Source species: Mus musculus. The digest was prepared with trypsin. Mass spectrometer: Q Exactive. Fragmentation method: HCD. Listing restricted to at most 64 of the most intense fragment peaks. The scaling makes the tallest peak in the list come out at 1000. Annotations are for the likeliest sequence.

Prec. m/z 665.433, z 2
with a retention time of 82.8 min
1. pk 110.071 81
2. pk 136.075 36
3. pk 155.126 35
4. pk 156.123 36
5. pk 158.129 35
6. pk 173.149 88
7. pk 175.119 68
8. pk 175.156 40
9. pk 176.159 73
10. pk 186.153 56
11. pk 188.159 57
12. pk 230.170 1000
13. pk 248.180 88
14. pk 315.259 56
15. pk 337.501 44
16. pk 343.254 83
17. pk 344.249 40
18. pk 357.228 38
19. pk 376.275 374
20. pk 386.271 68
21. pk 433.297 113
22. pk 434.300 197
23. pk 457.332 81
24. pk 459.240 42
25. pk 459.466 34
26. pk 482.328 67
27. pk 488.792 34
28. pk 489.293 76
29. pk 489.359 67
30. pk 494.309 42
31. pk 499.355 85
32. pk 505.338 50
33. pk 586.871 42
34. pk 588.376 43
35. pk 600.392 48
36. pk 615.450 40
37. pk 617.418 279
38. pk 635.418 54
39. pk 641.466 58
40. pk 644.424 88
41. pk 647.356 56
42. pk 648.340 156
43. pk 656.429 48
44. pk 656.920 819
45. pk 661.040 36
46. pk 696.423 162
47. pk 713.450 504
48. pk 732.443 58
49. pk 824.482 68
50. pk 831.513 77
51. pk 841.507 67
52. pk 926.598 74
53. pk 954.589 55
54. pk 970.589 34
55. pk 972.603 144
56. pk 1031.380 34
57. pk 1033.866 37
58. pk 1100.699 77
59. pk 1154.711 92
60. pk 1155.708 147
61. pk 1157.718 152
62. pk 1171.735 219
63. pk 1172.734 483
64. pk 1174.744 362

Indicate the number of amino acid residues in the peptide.
Number of residues: 7.

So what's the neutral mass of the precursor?
Multiplying (m/z − 1.00728) by 2 gives a neutral mass of 1328.851 Da.

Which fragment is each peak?
y(1) +K(tmt) 376.275, y(2) +L 489.359, y(3) +Q 617.418, y(4) +D 732.443, y(5) +V 831.513, y(6)²⁺ +R 494.309, b(1) +(tmt)-L 343.254, b(2) +R 499.355, b(4) +VD 713.450, b(4)²⁺ 357.228, b(5) +Q 841.507, b(6) +L 954.589, y(3)-NH3 600.392, y(6)-NH3 970.589, b(2)-NH3 482.328, b(4)-NH3 696.423, b(5)-NH3 824.482, a(1) 315.259, a(6) 926.598, precursor-H2O²⁺ 656.429, precursor-NH3²⁺ 656.920, cleaved tag 230.170

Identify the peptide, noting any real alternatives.
(tmt)-LRVDQLK(tmt), probability 0.99

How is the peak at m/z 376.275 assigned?
The signal at m/z 376.275 is annotated y(1): the last residue (K), charge 1+.